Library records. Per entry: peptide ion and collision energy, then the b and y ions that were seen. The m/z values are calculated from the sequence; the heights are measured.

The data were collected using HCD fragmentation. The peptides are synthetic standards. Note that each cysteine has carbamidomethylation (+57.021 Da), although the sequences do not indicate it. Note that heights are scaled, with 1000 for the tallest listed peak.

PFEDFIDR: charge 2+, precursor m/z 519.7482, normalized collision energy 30
(175.12,170) [y1]
(245.13,280) [b2]
(290.15,50) [y2]
(374.17,80) [b3]
(403.23,60) [y3]
(471.22,10) [y7(2+)]
(489.20,90) [b4]
(550.30,260) [y4]
(636.27,20) [b5]
(665.33,350) [y5]
(794.37,1000) [y6]
(864.38,10) [b7]
(941.44,950) [y7]

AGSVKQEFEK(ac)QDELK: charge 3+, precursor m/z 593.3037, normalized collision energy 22
(129.07,160) [b2]
(147.11,240) [y1]
(216.10,60) [b3]
(260.20,180) [y2]
(315.17,80) [b4]
(316.67,60) [y5(2+)]
(350.68,70) [b7(2+)]
(389.24,60) [y3]
(401.72,410) [y6(2+)]
(424.22,160) [b8(2+)]
(466.24,240) [y7(2+)]
(488.74,240) [b9(2+)]
(504.27,310) [y4]
(539.77,340) [y8(2+)]
(571.32,50) [b6]
(573.79,520) [b10(2+)]
(632.33,800) [y5]
(637.82,180) [b11(2+)]
(695.34,50) [b12(2+)]
(700.36,560) [b7]
(732.37,520) [y11(2+)]
(759.86,310) [b13(2+)]
(781.91,430) [y12(2+)]
(802.43,740) [y6]
(816.40,400) [b14(2+)]
(825.42,1000) [y13(2+)]
(847.43,310) [b8]
(853.93,850) [y14(2+)]
(931.47,650) [y7]
(976.47,170) [b9]
(1078.54,80) [y8]

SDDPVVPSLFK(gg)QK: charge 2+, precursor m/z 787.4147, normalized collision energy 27
(203.07,10) [b2]
(318.09,60) [b3]
(415.15,120) [b4]
(481.28,30) [y7(2+)]
(514.21,260) [b5]
(517.31,30) [y3]
(530.81,20) [y8(2+)]
(613.28,320) [b6]
(628.87,90) [y10(2+)]
(664.38,30) [y4]
(777.46,10) [y5]
(864.49,20) [y6]
(961.55,1000) [y7]
(1060.61,130) [y8]
(1159.68,20) [y9]
(1256.74,20) [y10]

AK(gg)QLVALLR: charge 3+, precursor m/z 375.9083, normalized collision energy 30
(175.12,210) [y1]
(221.62,20) [b3(2+)]
(288.20,200) [y2]
(314.18,110) [b2]
(401.29,220) [y3]
(442.24,270) [b3]
(472.32,1000) [y4]
(555.32,260) [b4]
(571.39,180) [y5]
(654.39,30) [b5]
(684.48,40) [y6]
(725.43,10) [b6]
(812.54,10) [y7]

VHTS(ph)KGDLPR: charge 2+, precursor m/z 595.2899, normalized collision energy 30
(175.12,110) [y1]
(237.13,1000) [b2]
(272.17,210) [y2]
(338.18,180) [b3]
(385.26,520) [y3]
(505.18,50) [b4]
(545.76,680) [y9(2+)]
(557.30,280) [y5]
(685.40,150) [y6]
(805.32,170) [b7]
(852.40,110) [y7]
(918.41,80) [b8]
(953.45,250) [y8]

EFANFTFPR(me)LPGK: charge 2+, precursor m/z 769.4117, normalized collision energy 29
(277.12,440) [b2]
(301.19,250) [y3]
(348.16,370) [b3]
(462.20,80) [b4]
(584.39,50) [y5]
(595.84,180) [y10(2+)]
(609.27,80) [b5]
(631.36,390) [y11(2+)]
(681.44,960) [y6]
(704.89,210) [y12(2+)]
(828.51,600) [y7]
(929.56,1000) [y8]
(1076.63,580) [y9]
(1190.67,400) [y10]
(1237.64,80) [b10]
(1261.71,260) [y11]